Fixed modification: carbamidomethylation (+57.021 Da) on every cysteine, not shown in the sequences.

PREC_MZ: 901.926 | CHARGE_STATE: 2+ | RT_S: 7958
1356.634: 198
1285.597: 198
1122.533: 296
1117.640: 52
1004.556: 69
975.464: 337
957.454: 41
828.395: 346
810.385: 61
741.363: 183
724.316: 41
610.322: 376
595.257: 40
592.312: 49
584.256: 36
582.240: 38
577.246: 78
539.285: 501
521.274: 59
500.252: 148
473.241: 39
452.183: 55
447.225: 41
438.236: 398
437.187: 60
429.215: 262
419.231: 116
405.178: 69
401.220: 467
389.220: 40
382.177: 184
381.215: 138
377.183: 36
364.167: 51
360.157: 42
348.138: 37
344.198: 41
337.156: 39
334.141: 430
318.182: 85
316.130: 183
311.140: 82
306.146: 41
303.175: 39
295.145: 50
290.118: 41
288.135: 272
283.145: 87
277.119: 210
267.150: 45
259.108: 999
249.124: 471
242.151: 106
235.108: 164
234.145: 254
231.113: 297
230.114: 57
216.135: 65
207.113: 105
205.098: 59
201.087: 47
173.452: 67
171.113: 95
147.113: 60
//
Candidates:
1) EFGIAYFFSMATGFSK [firm]
Modified residues: none | Chemical formula: C87H119N17O23S | Calculated monoisotopic mass: 1801.8385 Da | Matched intensity: 80% | Bond coverage: 14 of 15 | Protein match: L-erythro-3,5-diaminohexanoate dehydrogenase (kdd, Q8RHX3) | Order not shown by the fragments: E1-F2
Explained peaks: {"y1": 147.113, "y2": 234.145, "y3": 381.215, "y4": 438.236, "y5": 539.285, "y6": 610.322, "y7": 741.363, "y10": 1122.533, "y11": 1285.597, "y12": 1356.634, "b2": 277.119, "b3": 334.141, "b4": 447.225, "b7": 828.395, "b8": 975.464, "y2-H2O": 216.135, "y5-H2O": 521.274, "y6-H2O": 592.312, "b2-H2O": 259.108, "b3-H2O": 316.130, "b4-H2O": 429.215, "b5-H2O": 500.252, "b7-H2O": 810.385, "b8-H2O": 957.454, "a2": 249.124, "a3": 306.146, "a4": 419.231, "int GI": 171.113, "int FG": 205.098, "int AY-CO": 207.113, "int ATG": 230.114, "int AY": 235.108, "int GIA": 242.151, "int FF-CO": 267.150, "int YF-CO": 283.145, "int SMA": 290.118, "int FF": 295.145, "int YF": 311.140, "int FGI": 318.182, "int ATGF": 377.183, "int AYF": 382.177, "int FGIA": 389.220, "int FSMA": 437.187}

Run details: The sample was sourced from Fusobacterium nucleatum subsp. nucleatum ATCC 23726. Recorded for this sample: strain: ATCC 23726; material: cells; genome: NZ_CP028109.1. Digestion of the proteins employed trypsin. Instrument: Orbitrap Fusion; fragmentation: HCD.